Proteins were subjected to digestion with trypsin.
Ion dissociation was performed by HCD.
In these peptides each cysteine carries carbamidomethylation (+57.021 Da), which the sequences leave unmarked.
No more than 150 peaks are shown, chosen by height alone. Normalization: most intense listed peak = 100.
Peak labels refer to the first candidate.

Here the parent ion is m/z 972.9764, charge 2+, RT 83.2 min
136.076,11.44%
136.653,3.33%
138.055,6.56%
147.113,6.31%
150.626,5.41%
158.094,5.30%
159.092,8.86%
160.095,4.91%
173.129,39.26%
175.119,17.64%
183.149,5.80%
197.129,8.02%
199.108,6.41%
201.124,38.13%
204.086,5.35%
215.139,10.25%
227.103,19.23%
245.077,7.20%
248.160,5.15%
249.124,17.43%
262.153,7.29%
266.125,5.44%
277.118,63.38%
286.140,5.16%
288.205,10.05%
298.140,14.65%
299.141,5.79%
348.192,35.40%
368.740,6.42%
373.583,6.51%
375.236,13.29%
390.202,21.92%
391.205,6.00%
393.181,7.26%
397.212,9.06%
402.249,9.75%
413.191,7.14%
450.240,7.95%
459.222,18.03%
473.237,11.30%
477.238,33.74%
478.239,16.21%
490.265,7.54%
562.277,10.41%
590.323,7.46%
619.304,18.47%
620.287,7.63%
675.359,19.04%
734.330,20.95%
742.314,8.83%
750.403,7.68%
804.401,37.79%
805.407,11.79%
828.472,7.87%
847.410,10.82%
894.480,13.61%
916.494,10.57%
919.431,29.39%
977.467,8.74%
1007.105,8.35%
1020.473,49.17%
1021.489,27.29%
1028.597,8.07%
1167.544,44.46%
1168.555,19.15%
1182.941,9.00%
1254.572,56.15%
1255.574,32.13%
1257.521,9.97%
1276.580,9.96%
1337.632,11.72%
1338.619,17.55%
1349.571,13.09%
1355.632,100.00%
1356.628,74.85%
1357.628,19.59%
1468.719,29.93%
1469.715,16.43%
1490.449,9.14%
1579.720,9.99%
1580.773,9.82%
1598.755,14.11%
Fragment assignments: 175.119 = y1; 288.205 = y2; 402.249 = y3; 562.277 = y4; 675.359 = y5; 804.401 = y6; 919.431 = y7; 1020.473 = y8; 1167.544 = y9; 1254.572 = y10; 1355.632 = y11; 1468.719 = y12; 201.124 = b2; 348.192 = b3; 477.238 = b4; 590.323 = b5; 158.094 = y1-NH3; 1337.632 = y11-H2O; 1338.619 = y11-NH3; 1579.720 = y13-H2O; 459.222 = b4-H2O; 173.129 = a2; 197.129 = int. IT-H2O; 215.139 = int. IT; 245.077 = int. DE; 249.124 = int. FT; 277.118 = int. FE; 390.202 = int. IFE; 391.205 = int. IFE isotope; 478.239 = b4 isotope; 805.407 = y6 isotope; 1168.555 = y9 isotope; 1255.574 = y10 isotope; 1356.628 = y11 isotope; 1357.628 = y11 2nd isotope; 1469.715 = y12 isotope
Best match: SIFEITSFTDELCNLR (confidence 0.99)
Mods: only the fixed ones | Elemental formula: C85H133N21O29S | Monoisotopic mass: 1943.9299 Da | Matched intensity: 69% | Bonds covered: 14 of 15 | Neutral mass: 1943.938 Da | Order not shown by the fragments: S1-I2